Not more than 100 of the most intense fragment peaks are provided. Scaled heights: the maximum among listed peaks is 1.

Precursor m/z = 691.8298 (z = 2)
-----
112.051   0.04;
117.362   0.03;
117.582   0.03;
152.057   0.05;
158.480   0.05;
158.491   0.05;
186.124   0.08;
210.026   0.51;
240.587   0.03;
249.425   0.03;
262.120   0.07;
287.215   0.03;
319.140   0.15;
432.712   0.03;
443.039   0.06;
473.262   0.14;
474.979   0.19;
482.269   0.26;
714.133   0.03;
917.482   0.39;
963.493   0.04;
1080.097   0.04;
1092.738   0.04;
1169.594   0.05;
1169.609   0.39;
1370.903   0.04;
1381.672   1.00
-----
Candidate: NFGM[+15.9949]PAPEGYRK [strong]
Formula: C61H91N17O18S
Calculated mass: 1381.6449 Da
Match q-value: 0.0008
Protein: Acetyl-coenzyme A carboxylase carboxyl transferase subunit alpha (accA, P0ABD6)
Residues: 131-142
Stretches of unproven order: N1-F2, P5-K12
Assignments: 917.48 -> y8; 262.12 -> b2; 319.14 -> b3

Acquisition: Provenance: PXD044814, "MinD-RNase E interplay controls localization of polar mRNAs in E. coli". The sample comes from Escherichia coli. Recorded for this sample: strain: chi1488 (minicell-producing); material: minicells (cell poles); extract: anti-GFP pull-down of MS2-GFP-bound RNA, on-bead tryptic digest. The protein sample was treated with trypsin for digestion. The instrument used was Q Exactive Plus. Where isotope peaks gave a fragment's charge, it was converted to its singly charged m/z.